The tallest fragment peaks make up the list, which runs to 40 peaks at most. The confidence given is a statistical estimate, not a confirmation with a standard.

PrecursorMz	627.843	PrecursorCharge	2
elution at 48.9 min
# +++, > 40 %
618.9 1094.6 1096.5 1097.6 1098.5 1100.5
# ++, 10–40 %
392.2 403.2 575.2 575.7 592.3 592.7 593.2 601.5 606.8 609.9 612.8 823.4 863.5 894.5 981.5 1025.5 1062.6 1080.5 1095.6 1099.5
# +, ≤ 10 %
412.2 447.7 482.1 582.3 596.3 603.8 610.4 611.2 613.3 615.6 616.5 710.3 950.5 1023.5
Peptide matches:
1) (tmtpro)-SAC(cam)SLASVR [0.99]
Modified residues: a TMTpro tag on the N-terminus and carbamidomethylation on C3
Formula: C45[13C]7H92N14[15N]2O17S
Backbone bonds with an ion: 6 of 8
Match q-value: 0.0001
Protein: DNA-directed RNA polymerase specialized sigma24 family protein (KY5_2215, A0A291Q6W4)
Residues: 506-514
Measured neutral mass: 1253.671 Da
Order not shown by the fragments: A2-S4
What each peak is: y8 = 863.5; b1 +(tmtpro)-S = 392.2; b4 +AC(cam)S = 710.3; b5 +L = 823.4; b6 +A = 894.5; b7 +S = 981.5; b8 +V = 1080.5; b8-H2O = 1062.6; p-H2O^2 = 618.9

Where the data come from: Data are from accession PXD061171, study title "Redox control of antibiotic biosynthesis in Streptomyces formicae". The sample derives from Streptomyces formicae. Experimental condition: material: whole-cell biomass; medium: SFM agar; time: 5 days growth. The protease here was trypsin. The instrument was Orbitrap Eclipse, and the fragmentation method was CID. Fragment m/z values are accurate only to about 0.5.